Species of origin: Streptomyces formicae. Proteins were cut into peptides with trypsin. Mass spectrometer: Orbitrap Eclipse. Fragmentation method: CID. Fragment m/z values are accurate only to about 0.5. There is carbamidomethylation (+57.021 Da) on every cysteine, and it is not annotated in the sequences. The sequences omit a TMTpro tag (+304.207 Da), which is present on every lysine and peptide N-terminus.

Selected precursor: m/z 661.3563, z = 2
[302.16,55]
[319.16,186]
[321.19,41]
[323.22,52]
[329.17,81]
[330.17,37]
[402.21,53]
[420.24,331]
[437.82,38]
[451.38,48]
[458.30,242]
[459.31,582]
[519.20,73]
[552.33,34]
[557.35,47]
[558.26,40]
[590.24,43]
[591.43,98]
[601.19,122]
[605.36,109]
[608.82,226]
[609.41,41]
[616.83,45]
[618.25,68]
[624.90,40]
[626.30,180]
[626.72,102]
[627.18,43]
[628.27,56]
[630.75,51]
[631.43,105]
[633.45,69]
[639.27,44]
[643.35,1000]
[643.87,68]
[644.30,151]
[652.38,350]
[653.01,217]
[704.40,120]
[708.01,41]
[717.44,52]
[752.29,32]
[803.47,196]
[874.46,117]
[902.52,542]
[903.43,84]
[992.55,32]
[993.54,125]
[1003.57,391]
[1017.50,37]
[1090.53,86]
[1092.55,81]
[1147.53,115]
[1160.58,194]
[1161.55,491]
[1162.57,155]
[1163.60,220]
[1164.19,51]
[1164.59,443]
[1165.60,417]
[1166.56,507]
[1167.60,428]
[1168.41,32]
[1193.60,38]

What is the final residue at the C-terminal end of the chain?
The residue is arginine (R).

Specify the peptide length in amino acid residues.
The peptide has 10 residues.

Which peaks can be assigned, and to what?
y3 +SGR at 319.16, y5 +AE at 519.20, y6 +V at 618.25, y7 +V at 717.44, y9 +GQ at 902.52, b1 +D at 420.24, b3 +GQ at 605.36, b4 +V at 704.40, b5 +V at 803.47, b6 +A at 874.46, b7 +E at 1003.57, b8 +S at 1090.53, b9 +G at 1147.53, y3-NH3 at 302.16, b2-H2O at 459.31, precursor-H2O++ at 652.38, y9 M+1 at 903.43

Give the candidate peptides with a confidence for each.
DGQVVAESGR
Chance of being right: 99%
Next best: none

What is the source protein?
DUF427 domain-containing protein (KY5_5648c, A0A291QGM4), residues 21 to 30.